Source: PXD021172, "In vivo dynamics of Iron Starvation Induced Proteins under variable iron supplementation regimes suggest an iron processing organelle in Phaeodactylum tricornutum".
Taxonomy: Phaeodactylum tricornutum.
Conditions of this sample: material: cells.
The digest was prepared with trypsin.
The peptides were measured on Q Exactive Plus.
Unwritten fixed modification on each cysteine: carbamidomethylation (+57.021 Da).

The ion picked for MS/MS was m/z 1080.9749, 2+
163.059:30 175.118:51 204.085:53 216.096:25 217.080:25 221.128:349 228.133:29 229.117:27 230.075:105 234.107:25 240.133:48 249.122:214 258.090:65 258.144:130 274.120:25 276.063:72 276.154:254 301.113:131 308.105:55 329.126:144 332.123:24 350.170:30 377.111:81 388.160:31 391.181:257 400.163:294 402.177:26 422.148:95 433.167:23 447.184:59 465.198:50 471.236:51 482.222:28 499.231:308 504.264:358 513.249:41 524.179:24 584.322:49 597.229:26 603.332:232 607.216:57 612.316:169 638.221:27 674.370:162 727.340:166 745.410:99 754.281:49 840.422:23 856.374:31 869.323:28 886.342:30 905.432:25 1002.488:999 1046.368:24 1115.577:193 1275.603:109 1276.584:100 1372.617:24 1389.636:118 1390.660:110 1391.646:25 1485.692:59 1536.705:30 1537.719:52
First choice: TFTDCFNCLPCAAVIDEK
Chance of being right: 99%
Monoisotopic mass: 2159.9326 Da | Precursor mass error: +1.2 ppm | Bond coverage: 15 of 17 | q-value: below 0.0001 | Protein match: Serine/threonine-protein phosphatase (PHATRDRAFT_50645, B7FRF1) | Residues: 161-178 | Species: Phaeodactylum tricornutum | Residues whose order the peaks leave open: T1-F2, E17-K18
Peaks accounted for: y2 at 276.154, y3 at 391.181, y4 at 504.264, y5 at 603.332, y6 at 674.370, y7 at 745.410, y8 at 905.432, y9 at 1002.488, y10 at 1115.577, y11 at 1275.603, y12 at 1389.636, y13 at 1536.705, b2 at 249.122, b3 at 350.170, b4 at 465.198, b7 at 886.342, b8 at 1046.368, y2-H2O at 258.144, y12-NH3 at 1372.617, b4-H2O at 447.184, b5-H2O at 607.216, b6-H2O at 754.281, a2 at 221.128, internal TD at 217.080, internal ID at 229.117, internal PC at 258.090, internal CL at 274.120, internal DC at 276.063, internal CF at 308.105, internal PCA at 329.126, internal TDC at 377.111, internal NCL at 388.160, internal PCAA at 400.163, internal CAAV at 402.177, internal CFN at 422.148, internal PCAAV at 499.231, internal FTDC at 524.179, internal PCAAVI at 612.316, y13 M+1 at 1537.719